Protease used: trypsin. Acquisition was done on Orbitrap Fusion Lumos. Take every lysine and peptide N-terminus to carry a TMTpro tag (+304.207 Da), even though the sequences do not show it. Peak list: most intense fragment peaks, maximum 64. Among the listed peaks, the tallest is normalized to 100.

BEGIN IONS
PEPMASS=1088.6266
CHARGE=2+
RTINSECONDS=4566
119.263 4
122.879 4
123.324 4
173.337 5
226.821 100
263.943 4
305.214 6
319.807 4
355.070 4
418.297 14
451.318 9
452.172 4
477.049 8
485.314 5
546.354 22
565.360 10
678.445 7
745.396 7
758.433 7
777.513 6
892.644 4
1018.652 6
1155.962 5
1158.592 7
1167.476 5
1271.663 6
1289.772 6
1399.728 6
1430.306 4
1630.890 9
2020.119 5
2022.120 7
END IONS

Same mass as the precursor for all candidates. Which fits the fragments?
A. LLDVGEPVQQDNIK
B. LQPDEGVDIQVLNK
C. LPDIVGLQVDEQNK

Choice B, LQPDEGVDIQVLNK. b and y ions matched: 3 for A, 13 for B and 3 for C.

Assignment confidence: 0.99
Interpreted peaks: 451.318 [y1]; 565.360 [y2]; 678.445 [y3]; 777.513 [y4]; 1018.652 [y6]; 1289.772 [y9]; 1630.890 [y12]; 418.297 [b1]; 546.354 [b2]; 758.433 [b4]; 1158.592 [b8]; 1271.663 [b9]; 1399.728 [b10]; 305.214 [whole tag]